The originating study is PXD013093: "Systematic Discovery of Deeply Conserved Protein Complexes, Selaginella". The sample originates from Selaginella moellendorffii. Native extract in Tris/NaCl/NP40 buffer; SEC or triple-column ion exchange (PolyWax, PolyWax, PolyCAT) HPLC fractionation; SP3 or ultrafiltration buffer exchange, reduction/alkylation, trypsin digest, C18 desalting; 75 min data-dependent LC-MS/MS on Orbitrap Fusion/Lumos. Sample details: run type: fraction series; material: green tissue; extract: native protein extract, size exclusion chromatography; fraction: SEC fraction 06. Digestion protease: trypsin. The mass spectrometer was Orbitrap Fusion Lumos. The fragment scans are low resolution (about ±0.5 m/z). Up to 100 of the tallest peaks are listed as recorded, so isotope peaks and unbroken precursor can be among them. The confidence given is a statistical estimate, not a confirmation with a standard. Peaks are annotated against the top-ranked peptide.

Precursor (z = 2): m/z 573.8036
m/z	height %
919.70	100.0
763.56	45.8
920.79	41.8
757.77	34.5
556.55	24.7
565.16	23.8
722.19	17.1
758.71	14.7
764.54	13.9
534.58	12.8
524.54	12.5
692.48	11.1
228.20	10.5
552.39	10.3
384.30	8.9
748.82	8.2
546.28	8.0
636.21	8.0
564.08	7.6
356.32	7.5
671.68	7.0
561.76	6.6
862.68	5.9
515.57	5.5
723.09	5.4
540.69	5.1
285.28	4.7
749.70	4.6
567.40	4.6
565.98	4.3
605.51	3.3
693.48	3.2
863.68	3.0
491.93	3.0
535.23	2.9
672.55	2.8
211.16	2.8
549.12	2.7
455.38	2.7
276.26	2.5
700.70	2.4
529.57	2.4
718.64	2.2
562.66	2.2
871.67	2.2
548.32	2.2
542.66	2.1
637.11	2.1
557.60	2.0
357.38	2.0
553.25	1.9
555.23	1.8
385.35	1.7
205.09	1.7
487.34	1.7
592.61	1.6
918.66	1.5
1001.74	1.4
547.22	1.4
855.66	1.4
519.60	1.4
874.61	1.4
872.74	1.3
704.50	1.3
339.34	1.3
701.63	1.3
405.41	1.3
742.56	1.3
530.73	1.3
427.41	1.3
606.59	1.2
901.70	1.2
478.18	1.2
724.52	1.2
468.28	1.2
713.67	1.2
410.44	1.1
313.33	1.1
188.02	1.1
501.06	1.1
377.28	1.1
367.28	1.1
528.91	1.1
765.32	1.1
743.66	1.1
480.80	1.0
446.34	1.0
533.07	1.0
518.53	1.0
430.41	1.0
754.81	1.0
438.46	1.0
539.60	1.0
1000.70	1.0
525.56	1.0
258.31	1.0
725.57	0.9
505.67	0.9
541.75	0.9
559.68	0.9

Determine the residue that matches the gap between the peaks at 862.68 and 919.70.
Here the gap is 57.02, a match for glycine (G) with its residue mass of 57.02.

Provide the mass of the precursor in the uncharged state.
From (m/z − 1.00728) × 2 we get 1145.593 Da.

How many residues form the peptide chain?
It contains 11 residues.

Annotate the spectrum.
276.26 = y2; 605.51 = y5; 692.48 = y6; 763.56 = y7; 862.68 = y8; 919.70 = y9; 228.20 = b2; 285.28 = b3; 384.30 = b4; 455.38 = b5; 871.67 = b9; 211.16 = b2-17; 356.32 = a4; 524.54 = y10^2+ or b6-18; 565.16 = p-18^2+; 385.35 = b4 isotope; 606.59 = y5 isotope; 693.48 = y6 isotope; 764.54 = y7 isotope; 863.68 = y8 isotope; 872.74 = b9 isotope; 920.79 = y9 isotope

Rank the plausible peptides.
{"VQGVASSLEEK": "very strong"}

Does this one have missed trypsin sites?
No.

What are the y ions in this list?
y2, y5, y6, y7, y8 and y9.

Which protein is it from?
Uncharacterized protein (SELMODRAFT_425597, D8STM0), residues 886 to 896; number of other genes with the same peptide: 1.

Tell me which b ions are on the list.
b2, b3, b4, b5 and b9.